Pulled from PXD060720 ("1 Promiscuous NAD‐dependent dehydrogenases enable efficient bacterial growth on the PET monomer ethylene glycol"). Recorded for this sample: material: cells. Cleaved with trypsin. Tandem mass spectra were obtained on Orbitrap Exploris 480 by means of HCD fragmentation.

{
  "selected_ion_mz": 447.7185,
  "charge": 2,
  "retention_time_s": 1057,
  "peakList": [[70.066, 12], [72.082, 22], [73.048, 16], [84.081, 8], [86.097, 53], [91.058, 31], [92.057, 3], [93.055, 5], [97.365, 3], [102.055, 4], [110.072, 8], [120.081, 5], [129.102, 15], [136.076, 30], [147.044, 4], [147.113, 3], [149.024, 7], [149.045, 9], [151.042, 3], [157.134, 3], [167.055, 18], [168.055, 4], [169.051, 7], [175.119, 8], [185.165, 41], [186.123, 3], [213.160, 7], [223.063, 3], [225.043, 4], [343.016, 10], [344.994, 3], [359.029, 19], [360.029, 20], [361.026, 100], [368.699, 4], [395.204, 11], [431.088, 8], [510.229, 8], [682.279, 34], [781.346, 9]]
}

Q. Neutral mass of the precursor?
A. From (m/z − 1.00728) × 2 we get 893.422 Da.

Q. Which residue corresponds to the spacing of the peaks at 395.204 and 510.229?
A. It works out to 115.025, which fits aspartate (D) (residue mass 115.027).

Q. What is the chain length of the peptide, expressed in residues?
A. 8 residues long.

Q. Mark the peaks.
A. 175.12 [y(1)] | 395.20 [y(3)] | 510.23 [y(4)] | 682.28 [y(6)] | 781.35 [y(7)] | 213.16 [b(2)] | 185.17 [a(2)] | 72.08 [imm V] | 86.10 [imm L/I] | 136.08 [imm Y]

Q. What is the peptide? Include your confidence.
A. {"LVGDDGYR": "confident"}

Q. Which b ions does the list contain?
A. b2.

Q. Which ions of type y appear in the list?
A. y1, y3, y4, y6 and y7.